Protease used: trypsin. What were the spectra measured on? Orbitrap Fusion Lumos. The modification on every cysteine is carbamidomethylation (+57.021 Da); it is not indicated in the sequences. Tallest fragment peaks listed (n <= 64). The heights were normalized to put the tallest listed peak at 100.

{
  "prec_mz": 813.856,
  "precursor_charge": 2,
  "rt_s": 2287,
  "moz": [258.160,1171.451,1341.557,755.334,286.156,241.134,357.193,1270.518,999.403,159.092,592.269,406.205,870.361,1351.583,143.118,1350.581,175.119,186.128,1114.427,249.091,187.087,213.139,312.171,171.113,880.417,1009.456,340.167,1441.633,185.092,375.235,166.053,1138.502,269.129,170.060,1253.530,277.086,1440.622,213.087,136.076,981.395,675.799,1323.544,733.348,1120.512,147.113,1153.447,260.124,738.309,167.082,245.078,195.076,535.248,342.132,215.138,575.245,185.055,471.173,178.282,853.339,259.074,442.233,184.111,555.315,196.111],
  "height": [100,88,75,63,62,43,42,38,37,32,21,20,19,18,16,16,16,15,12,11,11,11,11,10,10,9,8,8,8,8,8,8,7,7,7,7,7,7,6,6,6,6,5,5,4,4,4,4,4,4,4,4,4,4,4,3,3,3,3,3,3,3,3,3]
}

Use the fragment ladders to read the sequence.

The neutral mass is 1625.697 Da for the 2+ precursor at m/z 813.856.

y ladder (C-terminus first), start = water + proton (19.018):
y1 175.119: +156.101 = R
y ion 406.205: +231.086 = a gap that fits A + C(+57.02) (order open)
y ion 535.248: +129.043 = E
y ion 592.269: +57.021 = G
y ion 755.334: +163.065 = Y
y ion 870.361: +115.027 = perhaps D
y ion 999.403: +129.042 = E
y ion 1114.427: +115.024 = D
y ion 1171.451: +57.024 = G
y ion 1270.518: +99.067 = V
y ion 1341.557: +71.039 = A
y ion 1440.622: +99.065 = V
From the end of the y ladder to the whole peptide (MH+): 186.08 = W

b ladder (N-terminus first), start = proton (1.007):
b2 286.156: +285.149 = a gap that fits E + R, or V + W (order open)
b3 357.193: +71.037 = A

These steps get as far as WVAVGDE[gap 115.027]YGE[gap 231.086]R, leaving the gaps open.

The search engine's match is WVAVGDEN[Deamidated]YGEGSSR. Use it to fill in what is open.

N[Deamidated] accounts for the 115.027 gap (calc. 115.027).
GSS accounts for the 231.086 gap (calc. 231.086).
The whole peptide comes to 1625.696 Da, against 1625.697 measured.

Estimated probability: 99%
Peak annotations: [(136.076, "imm(Y)"), (143.118, "internal VA-CO"), (159.092, "imm(W)"), (171.113, "internal VA"), (175.119, "y1+"), (245.078, "internal DE"), (258.160, "a2+"), (286.156, "b2+"), (357.193, "b3+"), (406.205, "y4+"), (535.248, "y5+"), (575.245, "y6-NH3+"), (592.269, "y6+"), (738.309, "y7-NH3+"), (755.334, "y7+"), (853.339, "y8-NH3+"), (870.361, "y8+"), (981.395, "y9-H2O+"), (999.403, "y9+"), (1114.427, "y10+"), (1153.447, "y11-H2O+"), (1171.451, "y11+"), (1270.518, "y12+"), (1323.544, "y13-H2O+"), (1341.557, "y13+"), (1440.622, "y14+"), (1441.633, "y14+ 13C")]